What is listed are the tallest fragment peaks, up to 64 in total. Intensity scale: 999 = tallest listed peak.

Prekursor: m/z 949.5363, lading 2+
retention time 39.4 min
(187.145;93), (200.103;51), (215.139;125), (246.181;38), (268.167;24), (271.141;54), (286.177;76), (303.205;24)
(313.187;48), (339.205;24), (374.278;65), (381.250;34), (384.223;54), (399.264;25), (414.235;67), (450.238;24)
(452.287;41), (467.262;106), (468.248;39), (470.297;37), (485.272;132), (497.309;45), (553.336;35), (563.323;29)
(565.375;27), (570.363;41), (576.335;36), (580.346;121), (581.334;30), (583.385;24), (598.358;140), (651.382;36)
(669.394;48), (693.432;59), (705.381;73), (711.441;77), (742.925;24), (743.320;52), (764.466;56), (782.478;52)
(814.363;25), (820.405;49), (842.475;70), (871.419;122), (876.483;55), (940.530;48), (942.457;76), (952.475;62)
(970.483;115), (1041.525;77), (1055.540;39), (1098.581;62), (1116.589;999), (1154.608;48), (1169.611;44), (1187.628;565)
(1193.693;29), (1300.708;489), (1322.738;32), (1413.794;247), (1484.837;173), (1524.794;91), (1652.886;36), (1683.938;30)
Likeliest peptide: TLAQALLAPAKDESDKVK
Posterior probability: 99%
Mods: none; Chemical formula: C83H144N22O28; Error: +3.2 ppm; Matched intensity: 81%; Cleavages seen: 13 of 17; Protein: 6-phosphogluconolactonase (SMACR_00174, A0A8S8ZIU3); Residues: 50-67; Taxon: Sordaria macrospora; Observed mass: 1897.058 Da; Order not shown by the fragments: T1-L2, P9-K11, S14-D15
Peak annotations: [(187.145, "a2"), (200.103, "int. AQ"), (215.139, "b2"), (246.181, "y2"), (268.167, "b3-H2O"), (271.141, "int. AQA"), (286.177, "b3"), (313.187, "int. LAQ"), (374.278, "y3"), (384.223, "int. LAQA"), (414.235, "b4"), (467.262, "b5-H2O"), (468.248, "b5-NH3"), (485.272, "b5"), (570.363, "a6"), (576.335, "y5"), (580.346, "b6-H2O"), (581.334, "b6-NH3"), (598.358, "b6"), (693.432, "b7-H2O"), (705.381, "y6"), (711.441, "b7"), (742.925, "y14^2"), (764.466, "b8-H2O"), (782.478, "b8"), (820.405, "y7"), (842.475, "y16^2"), (876.483, "b17^2"), (940.530, "prec-H2O^2"), (1098.581, "y10-H2O"), (1116.589, "y10"), (1169.611, "y11-H2O"), (1187.628, "y11"), (1193.693, "b12"), (1300.708, "y12"), (1322.738, "b13"), (1413.794, "y13"), (1484.837, "y14"), (1524.794, "b15"), (1652.886, "b16"), (1683.938, "y16")]

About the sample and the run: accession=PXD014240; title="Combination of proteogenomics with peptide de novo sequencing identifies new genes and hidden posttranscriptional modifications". Sample source (organism): Sordaria macrospora. Sample conditions: strain: R19027 (wild type); genotype: wild type; genome: PRJNA391581; material: mycelium; time: 7 days; medium: BMM liquid medium; method: trypsin digestion, pH 8. The digestion used trypsin.